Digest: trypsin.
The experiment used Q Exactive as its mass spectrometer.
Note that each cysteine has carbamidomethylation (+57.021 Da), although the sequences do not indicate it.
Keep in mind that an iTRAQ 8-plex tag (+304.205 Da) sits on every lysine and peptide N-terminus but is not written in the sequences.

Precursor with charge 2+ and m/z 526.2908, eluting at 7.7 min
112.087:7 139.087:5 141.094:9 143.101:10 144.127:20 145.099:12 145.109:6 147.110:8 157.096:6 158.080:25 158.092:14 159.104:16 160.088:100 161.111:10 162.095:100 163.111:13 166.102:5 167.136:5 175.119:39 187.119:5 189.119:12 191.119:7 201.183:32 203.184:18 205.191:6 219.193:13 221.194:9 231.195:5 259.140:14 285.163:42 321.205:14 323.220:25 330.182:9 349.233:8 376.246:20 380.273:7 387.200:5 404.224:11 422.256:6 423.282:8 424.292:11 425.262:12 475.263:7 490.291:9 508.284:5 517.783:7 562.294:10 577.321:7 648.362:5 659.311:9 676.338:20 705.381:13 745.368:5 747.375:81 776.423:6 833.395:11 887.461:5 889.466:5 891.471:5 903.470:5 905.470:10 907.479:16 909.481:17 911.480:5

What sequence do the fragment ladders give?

The neutral mass is 1050.567 Da for the 2+ precursor at m/z 526.2908.

Reading from the C-terminal end, the y series starts at water plus a proton (19.018):
y1 175.119: +156.101 = R
y 404.224: +229.105 = a gap, perhaps Q + T
y 475.263: +71.039 = A
y 562.294: +87.031 = S
y 676.338: +114.044 = N
Delta (MH+ - last y): 375.24 = A with the terminal +304.21

b-ion series, N-terminus onward, starting at 1.007 (a proton):
b1 376.246: +375.239 = A with the terminal +304.21
b2 490.291: +114.045 = N
b3 577.321: +87.030 = S
b4 648.362: +71.041 = A
b5 705.381: +57.019 = G
b6 776.423: +71.042 = A
Interval from the last b ion to the full peptide (MH+ less H2O): 257.14 = a gap, perhaps R + T

Between the cleavages of b 776.423 and y 175.119, by the precursor mass: 101.04 = T

matched_peptide = ANSAGATR; calculated_mass = 1050.572 Da.

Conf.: secure
Assigned peaks: immonium R-NH3 (112.087), y1-NH3 (158.092), y1 (175.119), y2-NH3 (259.140), y3-NH3 (330.182), b1 (376.246), y4-NH3 (387.200), y4 (404.224), y5 (475.263), b2 (490.291), precursor-NH3^2+ (517.783), y6 (562.294), b3 (577.321), b4 (648.362), y7-NH3 (659.311), y7 (676.338), b5 (705.381), b6 (776.423)